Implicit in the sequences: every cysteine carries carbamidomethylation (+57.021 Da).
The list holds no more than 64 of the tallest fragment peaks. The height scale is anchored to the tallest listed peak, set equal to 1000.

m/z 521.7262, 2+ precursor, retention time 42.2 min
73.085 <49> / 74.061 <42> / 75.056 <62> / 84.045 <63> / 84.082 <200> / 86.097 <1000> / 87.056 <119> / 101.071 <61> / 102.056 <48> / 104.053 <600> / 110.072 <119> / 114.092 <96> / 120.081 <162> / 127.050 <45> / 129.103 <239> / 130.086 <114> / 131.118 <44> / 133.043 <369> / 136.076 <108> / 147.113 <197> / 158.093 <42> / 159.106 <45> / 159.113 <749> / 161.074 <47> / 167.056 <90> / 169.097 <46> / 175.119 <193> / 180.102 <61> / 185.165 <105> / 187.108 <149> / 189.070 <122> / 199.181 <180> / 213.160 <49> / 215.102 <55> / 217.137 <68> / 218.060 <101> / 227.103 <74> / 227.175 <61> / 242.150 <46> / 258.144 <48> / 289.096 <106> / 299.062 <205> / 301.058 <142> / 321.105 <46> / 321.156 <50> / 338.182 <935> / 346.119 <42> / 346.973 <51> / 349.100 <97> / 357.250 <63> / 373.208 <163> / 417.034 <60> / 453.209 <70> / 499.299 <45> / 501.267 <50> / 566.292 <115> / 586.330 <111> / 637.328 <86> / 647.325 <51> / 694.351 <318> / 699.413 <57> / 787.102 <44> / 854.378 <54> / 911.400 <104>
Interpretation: MGCGALDYR (prob. 99%)
PTMs: only the fixed ones
Elemental formula: C42H67N13O14S2
Calculated mass: 1041.4372 Da
Intensity explained: 51%
Cleavages seen: 8 of 8
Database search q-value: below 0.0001
From protein: Presequence protease, mitochondrial (pitrm1, A0A8C4IBN6)
Protein positions: 622-630
Measured neutral mass: 1041.438 Da
Order taken from the database: none
Assigned peaks:
L/I immonium 86.097
M immonium 104.053
C(cam) immonium 133.043
Y immonium 136.076
y1-17 158.093
a2 161.074
y1 175.119
b2 189.070
int GC 218.060
int GAL 242.150
int CGA 289.096
a3 321.105
y2-17 321.156
y2 338.182
int GCGA 346.119
b3 349.100
y3 453.209
y4 566.292
y5 637.328
y6 694.351
y7 854.378
y8 911.400

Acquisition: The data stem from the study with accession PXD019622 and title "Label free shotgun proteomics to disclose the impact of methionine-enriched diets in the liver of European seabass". Species of origin: Dicentrarchus labrax. The sample: material: liver; time: 85 days of feeding. The digestion used trypsin. Spectra from Q Exactive.